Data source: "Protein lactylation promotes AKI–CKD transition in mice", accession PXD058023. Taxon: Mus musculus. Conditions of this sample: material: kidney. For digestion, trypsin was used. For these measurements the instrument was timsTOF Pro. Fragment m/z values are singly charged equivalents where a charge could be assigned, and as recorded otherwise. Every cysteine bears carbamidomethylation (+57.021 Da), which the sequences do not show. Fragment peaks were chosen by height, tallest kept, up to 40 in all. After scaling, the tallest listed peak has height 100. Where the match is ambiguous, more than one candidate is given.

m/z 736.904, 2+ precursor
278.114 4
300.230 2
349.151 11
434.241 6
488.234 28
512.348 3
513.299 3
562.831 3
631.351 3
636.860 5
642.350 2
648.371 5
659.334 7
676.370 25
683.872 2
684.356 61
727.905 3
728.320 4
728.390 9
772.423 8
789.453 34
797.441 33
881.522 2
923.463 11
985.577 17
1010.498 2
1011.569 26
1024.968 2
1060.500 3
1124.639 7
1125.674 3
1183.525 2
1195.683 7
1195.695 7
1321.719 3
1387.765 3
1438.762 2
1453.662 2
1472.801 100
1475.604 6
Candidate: YNALK[hydroxyisobutyryl]IPVPEDK
How sure: 90%
Modified residues: hydroxyisobutyrylation on K5
Matched intensity: 82%
Bonds covered: 6 of 11
Taxon: Mus musculus
Assigned peaks: [(488.234, "y4+"), (684.356, "y6+"), (797.441, "y7+"), (1011.569, "y8+"), (562.831, "y9++"), (1195.695, "y10+"), (278.114, "b2+"), (349.151, "b3+"), (676.370, "b5+"), (789.453, "b6+"), (985.577, "b8+"), (659.334, "b5-NH3+"), (772.423, "b6-NH3+"), (648.371, "a5+"), (727.905, "precursor-H2O++"), (728.390, "precursor-NH3++"), (1472.801, "precursor+"), (512.348, "int. ALK[hydroxyisobutyryl]I")]